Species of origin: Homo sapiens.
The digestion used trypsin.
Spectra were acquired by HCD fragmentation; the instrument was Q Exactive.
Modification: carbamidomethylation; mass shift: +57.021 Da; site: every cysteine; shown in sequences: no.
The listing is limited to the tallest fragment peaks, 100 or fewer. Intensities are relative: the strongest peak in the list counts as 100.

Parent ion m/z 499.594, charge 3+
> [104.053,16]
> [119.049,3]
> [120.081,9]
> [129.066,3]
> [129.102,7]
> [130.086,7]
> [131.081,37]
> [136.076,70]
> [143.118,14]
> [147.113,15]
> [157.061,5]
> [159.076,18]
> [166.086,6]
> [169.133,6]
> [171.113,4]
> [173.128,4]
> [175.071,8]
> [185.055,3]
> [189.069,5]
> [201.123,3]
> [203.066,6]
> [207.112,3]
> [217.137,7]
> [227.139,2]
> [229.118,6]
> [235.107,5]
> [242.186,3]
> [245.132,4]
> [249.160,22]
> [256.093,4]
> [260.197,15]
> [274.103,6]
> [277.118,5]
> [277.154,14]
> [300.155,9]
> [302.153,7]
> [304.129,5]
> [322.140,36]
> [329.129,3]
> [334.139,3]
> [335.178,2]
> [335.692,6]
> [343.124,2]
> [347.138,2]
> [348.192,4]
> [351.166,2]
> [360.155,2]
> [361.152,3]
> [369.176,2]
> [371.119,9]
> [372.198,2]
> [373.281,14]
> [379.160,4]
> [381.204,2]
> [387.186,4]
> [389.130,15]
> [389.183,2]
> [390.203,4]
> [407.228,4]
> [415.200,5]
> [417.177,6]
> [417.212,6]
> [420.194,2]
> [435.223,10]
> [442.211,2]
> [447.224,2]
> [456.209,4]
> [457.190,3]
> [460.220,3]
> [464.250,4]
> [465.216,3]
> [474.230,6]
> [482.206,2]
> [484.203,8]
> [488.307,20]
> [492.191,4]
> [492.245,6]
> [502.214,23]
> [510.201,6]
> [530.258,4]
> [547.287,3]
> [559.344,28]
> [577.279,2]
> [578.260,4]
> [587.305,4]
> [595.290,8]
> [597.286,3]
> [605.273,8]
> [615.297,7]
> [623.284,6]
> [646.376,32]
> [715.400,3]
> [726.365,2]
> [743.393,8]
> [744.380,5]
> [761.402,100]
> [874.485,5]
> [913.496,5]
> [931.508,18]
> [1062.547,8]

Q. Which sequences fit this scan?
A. SAYLMGLN[+0.9840]SADLLK (99%)

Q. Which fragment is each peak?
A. 147.113 [y1], 260.197 [y2], 373.281 [y3], 488.307 [y4], 559.344 [y5], 646.376 [y6], 761.402 [y7], 381.204 [y7^2+], 874.485 [y8], 931.508 [y9], 1062.547 [y10], 159.076 [b2], 322.140 [b3], 435.223 [b4], 623.284 [b6], 129.102 [y1-18], 130.086 [y1-17], 242.186 [y2-18], 743.393 [y7-18], 744.380 [y7-17], 372.198 [y7-18^2+], 913.496 [y9-18], 304.129 [b3-18], 417.212 [b4-18], 605.273 [b6-18], 131.081 [a2], 407.228 [a4], 595.290 [a6], 143.118 [int GL-28], 171.113 [int GL], 175.071 [int N[+0.9840]S-28], 185.055 [int N[+0.9840]S-18], 189.069 [int MG], 201.123 [int LN[+0.9840]-28], 203.066 [int N[+0.9840]S], 207.112 [int AY-28], 217.137 [int LM-28], 229.118 [int LN[+0.9840]], 235.107 [int AY], 245.132 [int LM], 249.160 [int YL-28], 256.093 [int N[+0.9840]SA-18], 274.103 [int N[+0.9840]SA], 277.154 [int YL], 300.155 [int ADL], 302.153 [int LMG], 348.192 [int AYL], 387.186 [int LN[+0.9840]SA], 389.130 [int N[+0.9840]SAD], 417.177 [int MGLN[+0.9840]], 465.216 [int YLMG], 104.053 [Imm-M], 136.076 [Imm-Y]

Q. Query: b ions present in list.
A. b2, b3, b4 and b6.

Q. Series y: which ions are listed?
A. y1, y2, y3, y4, y5, y6, y7, y8, y9 and y10.